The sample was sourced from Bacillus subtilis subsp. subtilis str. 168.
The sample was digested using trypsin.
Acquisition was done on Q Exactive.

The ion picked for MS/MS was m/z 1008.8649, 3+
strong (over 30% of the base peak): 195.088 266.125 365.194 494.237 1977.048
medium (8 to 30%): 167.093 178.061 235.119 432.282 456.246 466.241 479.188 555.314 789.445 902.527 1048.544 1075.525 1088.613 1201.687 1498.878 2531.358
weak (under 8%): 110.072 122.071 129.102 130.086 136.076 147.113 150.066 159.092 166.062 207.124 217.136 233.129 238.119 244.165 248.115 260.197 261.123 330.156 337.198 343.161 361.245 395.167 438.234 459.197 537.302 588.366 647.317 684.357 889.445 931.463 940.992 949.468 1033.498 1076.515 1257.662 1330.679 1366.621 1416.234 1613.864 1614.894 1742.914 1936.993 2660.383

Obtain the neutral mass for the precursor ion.
Mass (neutral) 3023.573 Da, computed as (m/z − 1.00728) × 3.

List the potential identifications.
1. GHAVEPSASLVPHEDPSLLWINSGVATLK (confidence 99%)

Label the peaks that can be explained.
b3 (266.13); b2 (195.09); b5 (494.24); y18 (1977.05); b4 (365.19); y24 (2531.36); b11 (1048.54); internal-PHED (479.19); y14 (1498.88); a2 (167.09); y10 (1088.61); internal-PH (235.12); internal-PSASLV (555.31); y8 (789.45); y9 (902.53); b10-H2O++ (466.24); y4 (432.28); internal-PSASL (456.25); y11 (1201.69); imm. H (110.07); b3-H2O (248.12); a4 (337.20); y16 (1742.91); y1 (147.11); y25 (2660.38); y3 (361.25); y2 (260.20); imm. W (159.09); y15 (1613.86); b19 (1936.99); y1-H2O (129.10); internal-PSAS (343.16); b10 (949.47); b10-H2O (931.46); y6 (588.37); y25++ (1330.68); internal-PH-CO (207.12); y24-NH3++ (1257.66); y1-NH3 (130.09)

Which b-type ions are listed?
b2, b3, b4, b5, b10, b11 and b19.